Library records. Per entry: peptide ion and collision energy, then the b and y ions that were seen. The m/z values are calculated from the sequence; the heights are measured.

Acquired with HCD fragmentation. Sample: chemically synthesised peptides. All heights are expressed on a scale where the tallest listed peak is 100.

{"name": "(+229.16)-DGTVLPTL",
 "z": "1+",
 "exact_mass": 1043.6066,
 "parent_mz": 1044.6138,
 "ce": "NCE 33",
 "data": [[233.150, 2.0, "y2+"], [330.202, 8.0, "y3+"], [345.197, 36.0, "b1+"], [402.219, 5.0, "b2+"], [443.286, 3.0, "y4+"], [503.266, 35.0, "b3+"], [602.335, 93.0, "b4+"], [715.419, 100.0, "b5+"], [812.472, 3.0, "b6+"], [913.519, 4.0, "b7+"]]}

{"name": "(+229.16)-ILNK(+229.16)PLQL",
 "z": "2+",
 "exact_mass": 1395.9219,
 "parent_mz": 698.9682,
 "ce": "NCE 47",
 "data": [[132.102, 3.0, "y1+"], [260.160, 9.0, "y2+"], [343.254, 100.0, "b1+"], [373.245, 2.0, "y3+"], [456.338, 46.0, "b2+"], [464.323, 26.0, "b4++"], [470.297, 8.0, "y4+"], [471.303, 2.0, "y6++"], [512.850, 3.0, "b5++"], [569.392, 9.0, "b6++"], [570.381, 47.0, "b3+"], [827.555, 5.0, "y5+"], [927.639, 1.0, "b4+"], [941.598, 3.0, "y6+"], [1054.682, 2.0, "y7+"]]}

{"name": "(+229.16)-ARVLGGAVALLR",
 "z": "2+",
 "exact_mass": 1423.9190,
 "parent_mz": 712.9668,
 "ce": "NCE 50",
 "data": [[175.119, 100.0, "y1+"], [288.203, 11.0, "y2+"], [301.207, 21.0, "b1+"], [392.256, 16.0, "b6++"], [401.287, 4.0, "y3+"], [427.774, 28.0, "b7++"], [457.308, 15.0, "b2+"], [472.324, 4.0, "y4+"], [477.308, 20.0, "b8++"], [512.827, 7.0, "b9++"], [556.377, 2.0, "b3+"], [571.393, 1.0, "y5+"], [699.451, 2.0, "y7+"], [726.482, 2.0, "b5+"], [756.473, 6.0, "y8+"], [783.504, 10.0, "b6+"], [854.541, 21.0, "b7+"], [869.557, 5.0, "y9+"], [953.609, 8.0, "b8+"], [968.625, 3.0, "y10+"], [1024.646, 5.0, "b9+"]]}

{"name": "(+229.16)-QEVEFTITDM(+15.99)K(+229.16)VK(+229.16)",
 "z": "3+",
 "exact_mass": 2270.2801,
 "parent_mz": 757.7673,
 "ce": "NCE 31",
 "data": [[120.081, 5.4, "imm(F)"], [358.229, 40.6, "b1+"], [376.276, 59.5, "y1+"], [416.805, 13.5, "y3++"], [475.344, 21.6, "y2+"], [487.271, 43.2, "b2+"], [490.322, 100.0, "y4++"], [547.836, 8.1, "y5++"], [586.340, 29.7, "b3+"], [598.360, 10.8, "y6++"], [654.902, 8.1, "y7++"], [705.426, 13.5, "y8++"], [715.382, 48.7, "b4+"], [778.960, 13.5, "y9++"], [832.602, 8.1, "y3+"], [843.481, 13.5, "y10++"], [862.451, 27.0, "b5+"], [893.015, 13.5, "y11++"], [898.979, 10.8, "b11++"], [948.513, 16.2, "b12++"], [957.537, 21.6, "y12++"], [963.498, 29.7, "b6+"], [979.637, 5.4, "y4+"], [1076.583, 10.8, "b7+"], [1094.664, 5.4, "y5+"], [1177.630, 5.4, "b8+"], [1195.712, 13.5, "y6+"], [1292.657, 67.6, "b9+"]]}

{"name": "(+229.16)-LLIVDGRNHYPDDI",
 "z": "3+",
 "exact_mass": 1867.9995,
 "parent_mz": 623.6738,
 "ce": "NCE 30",
 "data": [[132.102, 2.0, "y1+"], [247.129, 2.0, "y2+"], [343.254, 3.0, "b1+"], [456.338, 3.0, "b2+"], [459.209, 28.0, "y4+"], [543.752, 12.0, "y9++"], [555.845, 3.0, "b8++"], [569.422, 5.0, "b3+"], [622.272, 7.0, "y5+"], [624.375, 100.0, "b9++"], [705.906, 51.0, "b10++"], [783.518, 14.0, "b5+"], [811.946, 3.0, "b12++"], [869.460, 6.0, "b13++"]]}

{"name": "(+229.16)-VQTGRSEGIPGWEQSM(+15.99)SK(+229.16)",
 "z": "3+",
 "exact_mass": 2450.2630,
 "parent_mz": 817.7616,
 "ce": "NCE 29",
 "data": [[329.239, 40.0, "b1+"], [376.276, 80.0, "y1+"], [463.308, 60.0, "y2+"], [494.275, 40.0, "b7++"], [579.327, 60.0, "b9++"], [647.819, 60.0, "y9++"], [697.375, 20.0, "y4+"], [749.404, 20.0, "b12++"], [813.925, 60.0, "b13++"], [825.434, 20.0, "y5+"], [877.955, 40.0, "b14++"], [921.471, 20.0, "b15++"], [954.476, 20.0, "y6+"], [1157.648, 100.0, "b9+"], [1294.630, 20.0, "y9+"]]}

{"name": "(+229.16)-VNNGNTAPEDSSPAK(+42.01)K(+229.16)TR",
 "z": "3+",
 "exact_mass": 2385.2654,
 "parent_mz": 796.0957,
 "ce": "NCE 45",
 "data": [[175.119, 44.0, "y1+"], [276.167, 16.0, "y2+"], [329.239, 67.0, "b1+"], [443.282, 77.0, "b2+"], [486.314, 41.0, "y6++"], [557.324, 50.0, "b3+"], [573.346, 48.0, "y8++"], [614.346, 82.0, "b4+"], [630.859, 7.0, "y9++"], [728.389, 100.0, "b5+"], [743.907, 12.0, "y11++"], [829.437, 57.0, "b6+"], [874.567, 10.0, "y5+"], [900.474, 35.0, "b7+"], [971.620, 50.0, "y6+"], [1058.652, 8.0, "y7+"], [1145.684, 42.0, "y8+"], [1260.711, 10.0, "y9+"], [1486.806, 35.0, "y11+"]]}

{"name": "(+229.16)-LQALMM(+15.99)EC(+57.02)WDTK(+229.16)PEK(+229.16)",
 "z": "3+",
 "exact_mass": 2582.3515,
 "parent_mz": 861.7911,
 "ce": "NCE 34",
 "data": [[343.254, 23.5, "b1+"], [376.276, 17.3, "y1+"], [471.313, 19.4, "b2+"], [480.318, 9.2, "y4++"], [505.318, 2.0, "y2+"], [530.842, 100.0, "y5++"], [542.350, 17.3, "b3+"], [588.355, 7.1, "y6++"], [602.371, 60.2, "y3+"], [655.434, 19.4, "b4+"], [681.395, 6.1, "y7++"], [761.410, 11.2, "y8++"], [786.474, 15.3, "b5+"], [825.932, 5.1, "y9++"], [899.449, 2.0, "y10++"], [964.970, 3.1, "y11++"], [991.501, 6.1, "b12++"], [1060.677, 5.1, "y5+"], [1121.060, 2.0, "y14++"], [1175.704, 3.1, "y6+"], [1523.689, 2.0, "b10+"]]}

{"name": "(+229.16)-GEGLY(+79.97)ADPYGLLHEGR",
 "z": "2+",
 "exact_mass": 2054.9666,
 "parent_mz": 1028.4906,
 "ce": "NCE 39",
 "data": [[175.119, 11.0, "y1+"], [232.140, 25.0, "y2+"], [287.192, 17.0, "b1+"], [361.183, 8.0, "y3+"], [416.234, 32.0, "b2+"], [473.256, 21.0, "b3+"], [498.242, 14.0, "y4+"], [586.340, 22.0, "b4+"], [611.326, 8.0, "y5+"], [724.410, 3.0, "y6+"], [781.432, 8.0, "y7+"], [829.369, 10.0, "b5+"], [900.407, 5.0, "b6+"], [944.495, 2.0, "y8+"], [1015.434, 40.0, "b7+"], [1041.548, 100.0, "y9+"], [1156.575, 1.0, "y10+"], [1227.612, 1.0, "y11+"], [1332.571, 1.0, "b10+"]]}

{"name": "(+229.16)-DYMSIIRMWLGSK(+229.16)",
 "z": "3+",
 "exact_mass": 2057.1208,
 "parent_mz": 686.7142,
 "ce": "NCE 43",
 "data": [[345.197, 61.8, "b1+"], [376.276, 88.2, "y1+"], [463.308, 100.0, "y2+"], [508.260, 33.8, "b2+"], [520.329, 69.1, "y3+"], [554.805, 17.7, "b7++"], [610.363, 4.4, "y8++"], [620.325, 4.4, "b8++"], [633.413, 44.1, "y4+"], [639.301, 36.8, "b3+"], [710.421, 5.9, "y10++"], [713.365, 4.4, "b9++"], [726.333, 79.4, "b4+"], [775.941, 2.9, "y11++"], [819.493, 23.5, "y5+"], [839.417, 48.5, "b5+"], [841.933, 2.9, "b12++"], [857.473, 19.1, "y12++"], [950.533, 23.5, "y6+"], [952.501, 38.2, "b6+"], [1108.602, 2.9, "b7+"], [1538.806, 4.4, "b10+"]]}

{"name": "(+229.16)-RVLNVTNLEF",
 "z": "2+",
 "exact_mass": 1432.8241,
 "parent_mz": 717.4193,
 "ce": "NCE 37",
 "data": [[166.086, 9.0, "y1+"], [295.129, 2.0, "y2+"], [386.271, 4.0, "b1+"], [406.271, 7.0, "b5++"], [456.795, 21.0, "b6++"], [485.340, 1.0, "b2+"], [513.817, 100.0, "b7++"], [570.359, 21.0, "b8++"], [598.424, 3.0, "b3+"], [634.880, 21.0, "b9++"], [712.467, 11.0, "b4+"], [811.535, 7.0, "b5+"], [912.583, 9.0, "b6+"], [1026.626, 41.0, "b7+"], [1139.710, 4.0, "b8+"], [1268.752, 2.0, "b9+"]]}

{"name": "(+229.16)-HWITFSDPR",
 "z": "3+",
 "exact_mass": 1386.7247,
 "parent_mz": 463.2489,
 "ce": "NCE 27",
 "data": [[175.119, 8.0, "y1+"], [272.172, 100.0, "y2+"], [277.158, 20.0, "b2++"], [311.153, 1.0, "y5++"], [333.700, 11.0, "b3++"], [361.677, 1.0, "y6++"], [367.229, 29.0, "b1+"], [384.224, 15.0, "b4++"], [387.199, 2.0, "y3+"], [457.758, 3.0, "b5++"], [474.231, 10.0, "y4+"], [501.274, 2.0, "b6++"], [553.308, 33.0, "b2+"], [558.787, 11.0, "b7++"], [621.299, 13.0, "y5+"], [666.393, 16.0, "b3+"], [722.347, 34.0, "y6+"], [767.440, 6.0, "b4+"], [835.431, 3.0, "y7+"]]}